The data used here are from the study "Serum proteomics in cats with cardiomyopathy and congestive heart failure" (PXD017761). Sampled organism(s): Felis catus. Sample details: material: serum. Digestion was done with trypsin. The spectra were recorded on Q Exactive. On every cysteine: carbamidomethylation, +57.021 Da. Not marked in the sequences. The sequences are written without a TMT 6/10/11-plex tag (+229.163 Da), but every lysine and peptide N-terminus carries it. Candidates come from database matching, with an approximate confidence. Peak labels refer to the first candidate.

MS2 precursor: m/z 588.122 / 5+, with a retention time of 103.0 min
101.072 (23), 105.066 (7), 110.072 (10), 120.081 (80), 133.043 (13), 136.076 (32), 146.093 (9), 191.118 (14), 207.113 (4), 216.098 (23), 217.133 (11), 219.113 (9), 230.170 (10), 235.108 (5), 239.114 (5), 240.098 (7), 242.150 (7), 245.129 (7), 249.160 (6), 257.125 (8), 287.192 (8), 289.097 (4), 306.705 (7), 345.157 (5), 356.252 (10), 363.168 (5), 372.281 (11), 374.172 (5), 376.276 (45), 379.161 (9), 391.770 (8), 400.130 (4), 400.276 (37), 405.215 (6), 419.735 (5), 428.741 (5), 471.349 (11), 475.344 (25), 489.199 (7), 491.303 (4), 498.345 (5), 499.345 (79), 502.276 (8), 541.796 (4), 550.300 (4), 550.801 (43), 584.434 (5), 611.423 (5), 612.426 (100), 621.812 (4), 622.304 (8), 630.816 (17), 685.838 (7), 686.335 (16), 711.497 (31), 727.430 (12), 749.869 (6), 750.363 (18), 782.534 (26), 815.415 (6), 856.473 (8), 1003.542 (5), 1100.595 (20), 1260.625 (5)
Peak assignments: 612.426 (b(4)); 120.081 (immonium F); 499.345 (b(3)); 376.276 (y(1)); 550.801 (y(7)(2+)); 400.276 (b(2)); 136.076 (immonium Y); 711.497 (b(5)); 782.534 (b(6)); 475.344 (y(2)); 216.098 (int(SQ)); 101.072 (immonium Q); 1100.595 (y(7)); 750.363 (y(10)-NH3(2+)); 630.816 (y(8)(2+)); 686.335 (y(9)-NH3(2+)); 191.118 (int(AF-CO)); 133.043 (immonium C(cam)); 727.430 (y(4)); 372.281 (a(2)); 471.349 (a(3)); 217.133 (int(PF-CO)); 230.170 (tag ion); 110.072 (immonium H); 219.113 (int(AF)); 379.161 (int(SQY)); 287.192 (b(1)); 856.473 (y(5)); 622.304 (y(8)-NH3(2+)); 502.276 (y(6)(2+)); 257.125 (int(QQ)); 245.129 (int(PF)); 306.705 (y(3)(2+)); 489.199 (int(PFED)); 685.838 (y(9)-H2O(2+)); 242.150 (int(LQ)); 815.415 (y(11)(2+)); 749.869 (y(10)-H2O(2+)); 405.215 (int(QYL)); 345.157 (int(FSQ-H2O)); 419.735 (y(5)-H2O(2+)); 235.108 (int(FS)); 1260.625 (y(8)); 374.172 (int(PFE)); 428.741 (y(5)(2+)); 584.434 (a(4)); 1003.542 (y(6)); 363.168 (int(FSQ)); 207.113 (int(FS-CO)); 621.812 (y(8)-H2O(2+)); 289.097 (int(QC)); 541.796 (y(7)-H2O(2+))
Match: GLVLVAFSQYLQQCPFEDHVK (confident)
PTMs: only the fixed ones
Formula: C130[13C]8H212N30[15N]2O36S
Monoisotopic mass: 2935.5672 Da
Matched intensity: 92%
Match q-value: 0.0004
Species: Felis catus
Observed mass: 2935.574 Da
Order not fixed by the main ion series: F7-Y10, L11-Q13